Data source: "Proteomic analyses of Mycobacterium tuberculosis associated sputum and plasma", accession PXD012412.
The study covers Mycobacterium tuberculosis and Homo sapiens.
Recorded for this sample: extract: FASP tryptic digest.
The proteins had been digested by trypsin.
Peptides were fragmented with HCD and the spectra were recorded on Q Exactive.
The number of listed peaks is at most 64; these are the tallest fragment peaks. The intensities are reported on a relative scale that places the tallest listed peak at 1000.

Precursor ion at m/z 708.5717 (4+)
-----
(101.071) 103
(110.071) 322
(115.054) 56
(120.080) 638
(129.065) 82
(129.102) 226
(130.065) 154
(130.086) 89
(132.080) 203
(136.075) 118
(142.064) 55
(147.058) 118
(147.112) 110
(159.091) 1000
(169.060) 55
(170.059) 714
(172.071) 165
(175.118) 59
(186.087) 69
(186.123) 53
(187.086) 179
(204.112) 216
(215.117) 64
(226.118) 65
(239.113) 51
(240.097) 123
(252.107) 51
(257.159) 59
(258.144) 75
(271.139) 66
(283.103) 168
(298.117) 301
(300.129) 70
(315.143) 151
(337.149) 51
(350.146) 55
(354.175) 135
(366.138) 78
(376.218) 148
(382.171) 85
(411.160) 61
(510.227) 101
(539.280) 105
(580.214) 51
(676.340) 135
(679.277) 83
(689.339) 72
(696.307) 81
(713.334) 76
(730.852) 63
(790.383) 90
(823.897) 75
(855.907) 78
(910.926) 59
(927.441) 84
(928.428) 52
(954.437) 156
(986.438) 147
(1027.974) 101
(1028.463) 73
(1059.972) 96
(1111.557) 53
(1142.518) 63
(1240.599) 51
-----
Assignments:
- y17++, 986.44
- y18++ +F, 1059.97
- b2+ +WQ, 315.14
- b6+, 713.33
- b2-NH3+, 298.12
- b6-NH3+, 696.31
- internal-GNV, 271.14
- internal-QGN, 300.13
- imm Q, 101.07
- imm H, 110.07
- imm F, 120.08
- imm Y, 136.08
- imm W, 159.09
Candidate: WQQGNVFSCSVMHEALHNHYTQKS (0.60) or anything else (0.40)
Measured neutral mass: 2830.258 Da